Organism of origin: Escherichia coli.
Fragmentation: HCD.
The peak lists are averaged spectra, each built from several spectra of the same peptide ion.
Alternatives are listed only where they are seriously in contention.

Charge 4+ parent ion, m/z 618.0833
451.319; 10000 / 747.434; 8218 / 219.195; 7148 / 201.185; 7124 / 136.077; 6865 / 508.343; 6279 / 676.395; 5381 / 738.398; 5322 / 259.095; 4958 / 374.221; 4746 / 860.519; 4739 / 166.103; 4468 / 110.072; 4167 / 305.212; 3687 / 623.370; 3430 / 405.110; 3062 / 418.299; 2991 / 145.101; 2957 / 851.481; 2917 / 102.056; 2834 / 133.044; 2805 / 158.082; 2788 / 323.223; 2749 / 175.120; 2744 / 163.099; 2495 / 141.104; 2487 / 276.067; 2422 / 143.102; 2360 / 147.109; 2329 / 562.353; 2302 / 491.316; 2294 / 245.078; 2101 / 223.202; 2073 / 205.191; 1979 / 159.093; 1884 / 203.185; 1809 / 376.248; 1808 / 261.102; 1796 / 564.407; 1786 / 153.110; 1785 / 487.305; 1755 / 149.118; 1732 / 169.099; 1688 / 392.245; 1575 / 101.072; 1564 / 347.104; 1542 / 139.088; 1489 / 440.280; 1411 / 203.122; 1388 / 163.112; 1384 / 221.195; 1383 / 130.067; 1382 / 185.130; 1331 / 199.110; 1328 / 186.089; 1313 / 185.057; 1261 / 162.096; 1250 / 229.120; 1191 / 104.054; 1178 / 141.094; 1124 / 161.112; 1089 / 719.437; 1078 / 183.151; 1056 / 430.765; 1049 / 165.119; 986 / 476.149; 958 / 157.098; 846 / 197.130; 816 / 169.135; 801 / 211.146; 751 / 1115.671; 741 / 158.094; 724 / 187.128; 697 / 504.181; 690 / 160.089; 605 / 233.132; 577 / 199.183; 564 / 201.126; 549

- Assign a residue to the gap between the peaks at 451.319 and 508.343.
  Measured gap 57.024 versus residue mass 57.021: a match to glycine (G).

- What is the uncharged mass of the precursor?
  First m/z − 1.00728, then × 4: 2468.304 Da.

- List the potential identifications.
  [+304.2054]-SVANAIIAAC[+57.0215]DEVLN[+0.9840]N[+0.9840]GK[+304.2054]
Assignment confidence: 0.99
Competing matches: n/a

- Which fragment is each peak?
  451.319 [y1] | 747.434 [b5] | 508.343 [y2] | 676.395 [b4] | 738.398 [y4] | 860.519 [b6] | 305.212 [intact tag] | 623.370 [y3] | 405.110 [internal C[+57.0215]DE] | 851.481 [y5] | 102.056 [Imm-E] | 133.044 [Imm-C(cam)] | 562.353 [b3] | 491.316 [b2] | 392.245 [b1] | 347.104 [internal AC[+57.0215]D] | 719.437 [a5] | 476.149 [internal AC[+57.0215]DE] | 1115.671 [b9] | 504.181 [internal C[+57.0215]DEV]

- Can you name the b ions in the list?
  b1, b2, b3, b4, b5, b6 and b9.